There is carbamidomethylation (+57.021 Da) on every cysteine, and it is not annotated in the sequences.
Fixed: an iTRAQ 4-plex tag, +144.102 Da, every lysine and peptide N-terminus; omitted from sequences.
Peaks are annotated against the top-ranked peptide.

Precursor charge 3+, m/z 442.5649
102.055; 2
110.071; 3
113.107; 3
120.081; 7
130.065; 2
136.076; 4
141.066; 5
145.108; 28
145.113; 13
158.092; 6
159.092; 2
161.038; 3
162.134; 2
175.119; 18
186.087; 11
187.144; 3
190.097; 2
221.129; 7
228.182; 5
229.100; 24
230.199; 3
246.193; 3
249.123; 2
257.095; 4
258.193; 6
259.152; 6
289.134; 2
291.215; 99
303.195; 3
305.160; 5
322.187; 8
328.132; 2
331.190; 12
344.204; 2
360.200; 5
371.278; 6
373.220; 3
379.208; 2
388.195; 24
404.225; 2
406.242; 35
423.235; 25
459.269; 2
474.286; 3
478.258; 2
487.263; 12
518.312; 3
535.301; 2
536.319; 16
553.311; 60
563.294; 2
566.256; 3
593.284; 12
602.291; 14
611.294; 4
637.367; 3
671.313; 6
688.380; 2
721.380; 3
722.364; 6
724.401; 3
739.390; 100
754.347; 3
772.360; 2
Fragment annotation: 102.055: imm. E, 120.081: imm. F, 145.108: tag ion, 158.092: y1-NH3, 175.119: y1, 259.152: b1, 305.160: y2-NH3, 322.187: y2, 360.200: a2, 388.195: b2, 423.235: y3, 459.269: a3, 487.263: b3, 518.312: y4-H2O, 536.319: y4, 602.291: b4, 637.367: y5, 671.313: b5-H2O, 724.401: y6, 772.360: b6-H2O
Putative peptide: NEVDSTLTFR
Confidence: confident, 99%
Alternatives: none
Modifications: only the fixed ones
Formula: C54[13C]3H92N15[15N]O20
Theoretical neutral mass: 1324.6745 Da
Precursor mass error: -1.2 ppm
Precursor neutral mass: 1324.673 Da

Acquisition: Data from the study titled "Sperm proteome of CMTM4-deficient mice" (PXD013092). Organism: Mus musculus. Conditions of this sample: material: sperm; itraq mix: Cmtm4 knockout and wild type. Enzyme used for proteolysis: trypsin. The instrument in this experiment was Q Exactive.